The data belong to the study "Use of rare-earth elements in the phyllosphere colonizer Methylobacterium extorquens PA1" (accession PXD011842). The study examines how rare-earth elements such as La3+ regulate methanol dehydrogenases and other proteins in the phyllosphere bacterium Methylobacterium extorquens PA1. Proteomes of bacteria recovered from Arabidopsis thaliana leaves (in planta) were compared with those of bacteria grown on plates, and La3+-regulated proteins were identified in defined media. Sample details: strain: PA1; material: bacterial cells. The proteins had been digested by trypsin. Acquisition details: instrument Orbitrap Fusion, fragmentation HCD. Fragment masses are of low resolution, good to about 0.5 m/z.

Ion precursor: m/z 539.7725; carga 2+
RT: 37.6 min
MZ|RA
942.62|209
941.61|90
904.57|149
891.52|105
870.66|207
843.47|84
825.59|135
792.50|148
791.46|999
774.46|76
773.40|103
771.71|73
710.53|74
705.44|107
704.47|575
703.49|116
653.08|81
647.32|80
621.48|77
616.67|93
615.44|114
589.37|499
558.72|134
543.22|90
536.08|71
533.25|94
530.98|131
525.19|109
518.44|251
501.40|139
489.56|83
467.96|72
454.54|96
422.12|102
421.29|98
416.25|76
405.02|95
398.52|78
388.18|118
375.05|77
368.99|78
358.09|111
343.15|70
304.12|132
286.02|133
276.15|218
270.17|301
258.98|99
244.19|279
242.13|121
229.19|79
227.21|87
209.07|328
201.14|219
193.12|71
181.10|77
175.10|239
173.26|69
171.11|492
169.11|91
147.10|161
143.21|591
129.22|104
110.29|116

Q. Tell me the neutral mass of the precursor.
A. The calculation (m/z − 1.00728) × 2 returns 1077.530 Da.

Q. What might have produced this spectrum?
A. SSISDAIETR, probability 99%

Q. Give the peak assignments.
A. a2 (147.10), b2 or y1 (175.10), b3-H2O (270.17), y2 (276.15), b4 (375.05), y3-NH3 (388.18), y3 (405.02), y4-NH3 (501.40), y4 (518.44), precursor-H2O^2 (530.98), b6-H2O (543.22), y5 (589.37), y6 (704.47), y6+i (705.44), y7-H2O (773.40), y7 (791.46), y7+i (792.50), y8 or b9 (904.57)

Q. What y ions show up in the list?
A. y2, y3, y4, y5, y6 and y7.